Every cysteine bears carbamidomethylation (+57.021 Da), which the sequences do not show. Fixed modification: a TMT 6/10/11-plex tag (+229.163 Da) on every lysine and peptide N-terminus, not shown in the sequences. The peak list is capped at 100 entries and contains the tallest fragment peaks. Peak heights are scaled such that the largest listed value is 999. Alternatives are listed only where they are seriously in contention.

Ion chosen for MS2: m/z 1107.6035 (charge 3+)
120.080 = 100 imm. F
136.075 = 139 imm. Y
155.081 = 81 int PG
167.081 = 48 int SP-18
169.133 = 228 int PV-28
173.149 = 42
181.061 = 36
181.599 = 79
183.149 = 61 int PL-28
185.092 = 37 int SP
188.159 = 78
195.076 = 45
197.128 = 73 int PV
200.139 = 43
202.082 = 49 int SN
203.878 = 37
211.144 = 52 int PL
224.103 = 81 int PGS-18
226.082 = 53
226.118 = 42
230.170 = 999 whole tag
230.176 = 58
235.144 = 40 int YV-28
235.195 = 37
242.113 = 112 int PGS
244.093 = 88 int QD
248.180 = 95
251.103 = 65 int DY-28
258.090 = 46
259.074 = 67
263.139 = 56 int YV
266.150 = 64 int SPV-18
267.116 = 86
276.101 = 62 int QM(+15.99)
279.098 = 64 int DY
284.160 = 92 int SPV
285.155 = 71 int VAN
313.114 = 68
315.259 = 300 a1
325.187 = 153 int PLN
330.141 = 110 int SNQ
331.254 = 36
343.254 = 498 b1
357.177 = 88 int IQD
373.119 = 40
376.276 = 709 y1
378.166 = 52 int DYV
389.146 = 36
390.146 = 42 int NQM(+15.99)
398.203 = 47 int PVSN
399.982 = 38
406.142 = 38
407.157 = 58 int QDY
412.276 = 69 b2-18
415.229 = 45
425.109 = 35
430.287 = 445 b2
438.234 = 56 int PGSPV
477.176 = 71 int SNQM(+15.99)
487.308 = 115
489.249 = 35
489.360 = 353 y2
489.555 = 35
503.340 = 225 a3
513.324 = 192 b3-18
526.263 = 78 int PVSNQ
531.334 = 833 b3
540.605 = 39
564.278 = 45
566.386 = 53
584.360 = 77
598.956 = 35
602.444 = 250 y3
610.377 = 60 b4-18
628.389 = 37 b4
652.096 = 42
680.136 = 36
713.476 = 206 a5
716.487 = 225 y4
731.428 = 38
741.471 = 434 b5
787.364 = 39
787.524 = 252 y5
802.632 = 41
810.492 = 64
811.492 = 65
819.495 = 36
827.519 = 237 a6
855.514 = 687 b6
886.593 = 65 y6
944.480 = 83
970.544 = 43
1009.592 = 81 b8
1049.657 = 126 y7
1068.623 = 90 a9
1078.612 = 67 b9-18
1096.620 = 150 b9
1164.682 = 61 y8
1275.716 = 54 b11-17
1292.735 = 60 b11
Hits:
  ISTPLNPGSPVSNQM(+15.99)FIQDYVANLLK (confidence 99%)
Chemical formula: C144[13C]8H244N34[15N]2O44S
Calculated monoisotopic mass: 3319.7892 Da
Observed mass: 3319.789 Da
Order taken from the database: P7-G8, P10-V11, S12-Q18

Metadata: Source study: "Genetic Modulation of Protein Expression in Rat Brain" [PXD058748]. The biological material was derived from Rattus norvegicus. The sample: material: whole brain. The digest was prepared with trypsin. Run on Orbitrap Fusion, fragmented with HCD.